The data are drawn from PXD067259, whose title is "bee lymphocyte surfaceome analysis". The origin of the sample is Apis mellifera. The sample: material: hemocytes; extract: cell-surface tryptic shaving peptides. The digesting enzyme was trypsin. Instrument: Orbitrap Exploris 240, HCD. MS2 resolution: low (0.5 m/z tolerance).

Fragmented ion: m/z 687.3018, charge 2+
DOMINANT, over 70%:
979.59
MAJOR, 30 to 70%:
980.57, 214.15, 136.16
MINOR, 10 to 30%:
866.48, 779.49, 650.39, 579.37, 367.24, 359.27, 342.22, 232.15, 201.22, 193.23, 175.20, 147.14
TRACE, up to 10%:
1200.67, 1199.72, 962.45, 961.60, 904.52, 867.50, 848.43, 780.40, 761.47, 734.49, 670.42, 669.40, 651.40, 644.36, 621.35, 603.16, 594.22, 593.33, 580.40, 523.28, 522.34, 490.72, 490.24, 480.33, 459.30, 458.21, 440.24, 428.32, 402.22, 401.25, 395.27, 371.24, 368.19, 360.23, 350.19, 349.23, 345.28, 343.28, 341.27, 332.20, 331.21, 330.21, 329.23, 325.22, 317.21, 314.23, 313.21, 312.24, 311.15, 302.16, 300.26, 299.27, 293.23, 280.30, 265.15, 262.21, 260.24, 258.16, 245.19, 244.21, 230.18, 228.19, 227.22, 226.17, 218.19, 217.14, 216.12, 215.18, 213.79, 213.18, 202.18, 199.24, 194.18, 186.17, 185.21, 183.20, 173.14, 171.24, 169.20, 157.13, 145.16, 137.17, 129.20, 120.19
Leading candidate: SSGYPSESGYPSR
ID confidence: secure
Calculated mass: 1372.5895 Da
Matched intensity: 54%
Bonds covered: 6 of 12
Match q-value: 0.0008
From protein: Collagen alpha-1(IV) chain isoform X1 (LOC725926, A0A7M7G9D4)
Taxon: Apis mellifera
Observed mass: 1372.589 Da
Peptide ends: one end was not made by the enzyme
Peak assignments: y2 at 262.21, y3 at 359.27, y4 at 522.34, y5 at 579.37, y9 at 979.59, b3 at 232.15, b4 at 395.27, y2-H2O at 244.21, y3-H2O at 341.27, y3-NH3 at 342.22, y9-H2O at 961.60, b3-H2O at 214.15, a2 at 147.14, a4 at 367.24, b2-H2O or y1-H2O at 157.13, y1 or b2 at 175.20, imm(Y) at 136.16, y3 isotope at 360.23, y4 isotope at 523.28, y5 isotope at 580.40, y9 isotope at 980.57